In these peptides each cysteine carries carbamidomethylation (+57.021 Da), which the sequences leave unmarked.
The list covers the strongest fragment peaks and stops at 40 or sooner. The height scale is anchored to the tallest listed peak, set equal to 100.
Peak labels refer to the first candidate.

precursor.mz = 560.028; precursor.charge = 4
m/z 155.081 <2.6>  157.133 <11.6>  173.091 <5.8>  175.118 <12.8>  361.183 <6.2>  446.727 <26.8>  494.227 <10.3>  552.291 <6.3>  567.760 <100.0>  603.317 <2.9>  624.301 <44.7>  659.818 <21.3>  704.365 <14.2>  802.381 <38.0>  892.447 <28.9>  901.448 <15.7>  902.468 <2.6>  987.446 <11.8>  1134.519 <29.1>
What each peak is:
175.118  y1 +R
361.183  y3 +AD
603.317  y5 +NK
704.365  y6 +T
987.446  y9 +N(-nh3)GE
494.227  y9^2+
1134.519  y10 +F
567.760  y10^2+
624.301  y11^2+ +I
659.818  y12^2+ +A
552.291  b11^2+
802.381  b8-18
901.448  b9-18
173.091  a2
Best candidate: EAPLHASNVAIFN(-nh3)GETNKADR (prob. 35%)

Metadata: Species sampled: Pseudomonas putida KT2440. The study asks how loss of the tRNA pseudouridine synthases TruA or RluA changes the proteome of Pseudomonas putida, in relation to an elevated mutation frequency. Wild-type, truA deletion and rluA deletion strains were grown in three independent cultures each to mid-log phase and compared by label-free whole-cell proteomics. The sample: strain: PaW85 (KT2440 isogenic); material: whole cells; genotype: rluA deletion; medium: M9 glucose + casamino acids; time: mid-log phase. The enzyme used for digestion was trypsin. Mass spectrometer: LTQ Orbitrap XL.